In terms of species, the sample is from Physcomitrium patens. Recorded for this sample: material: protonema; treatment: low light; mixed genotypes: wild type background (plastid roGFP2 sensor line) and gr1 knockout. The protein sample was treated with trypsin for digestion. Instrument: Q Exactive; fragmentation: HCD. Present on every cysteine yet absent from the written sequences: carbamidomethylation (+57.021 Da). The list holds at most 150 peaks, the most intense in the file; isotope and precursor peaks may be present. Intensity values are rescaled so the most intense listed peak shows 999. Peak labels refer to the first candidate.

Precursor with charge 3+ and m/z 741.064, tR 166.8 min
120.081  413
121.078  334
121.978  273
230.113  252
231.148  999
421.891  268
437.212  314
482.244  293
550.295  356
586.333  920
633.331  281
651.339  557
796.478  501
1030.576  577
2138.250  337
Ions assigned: [(586.33, "y5"), (796.48, "y7 +PL"), (1030.58, "y9 +FS"), (437.21, "b4"), (550.30, "b5 +I"), (651.34, "b6 +T"), (633.33, "b6-H2O"), (120.08, "immonium F")]
Proposed peptide: DHALITPESQVFSPLPGWVK
Confidence: fairly confident
Chemical formula: C104H157N25O29; Calculated monoisotopic mass: 2220.1579 Da; Explained intensity: 59%; Precursor neutral mass: 2220.170 Da; Stretches of unproven order: D1-L4, P7-V11, F12-S13, P14-L15, P16-K20